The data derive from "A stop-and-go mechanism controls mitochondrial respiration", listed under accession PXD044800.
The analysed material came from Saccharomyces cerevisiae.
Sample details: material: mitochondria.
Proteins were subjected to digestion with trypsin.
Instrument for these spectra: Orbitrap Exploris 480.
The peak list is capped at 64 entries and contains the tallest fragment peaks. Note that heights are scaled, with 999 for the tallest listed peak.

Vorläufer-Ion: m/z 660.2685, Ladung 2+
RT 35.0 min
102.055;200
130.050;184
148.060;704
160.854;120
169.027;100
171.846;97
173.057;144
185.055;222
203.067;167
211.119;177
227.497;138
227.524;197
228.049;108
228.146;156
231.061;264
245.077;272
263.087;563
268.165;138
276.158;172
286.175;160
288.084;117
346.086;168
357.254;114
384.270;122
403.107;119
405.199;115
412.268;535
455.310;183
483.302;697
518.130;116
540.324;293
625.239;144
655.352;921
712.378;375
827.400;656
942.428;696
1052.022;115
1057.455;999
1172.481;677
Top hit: ARIAAGDGDDDDE
Conf.: 0.99
Error: -3.7 ppm; Matched intensity: 83%; Cleavages seen: 10 of 12; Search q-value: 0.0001; Protein match: Cytochrome b-c1 complex subunit 9, mitochondrial (QCR9, P22289); Protein positions: 54-66; Taxon: Saccharomyces cerevisiae; Neutral mass: 1318.522 Da; Order not fixed by the main ion series: A1-R2, I3-A4
Marked peaks: 1057.46 (b11), 655.35 (b7), 148.06 (y1), 483.30 (b5), 942.43 (b10), 1172.48 (b12), 827.40 (b9), 263.09 (y2), 412.27 (b4), 712.38 (b8), 540.32 (b6), 245.08 (y2-H2O), 231.06 (int(DD)), 102.06 (imm E), 130.05 (y1-H2O), 455.31 (a5), 211.12 (b2-NH3), 346.09 (int(DDD)), 203.07 (int(DD-CO)), 228.15 (b2), 173.06 (int(GD)), 384.27 (a4), 403.11 (int(DGDD)), 288.08 (int(DGD)), 405.20 (b9-H2O++)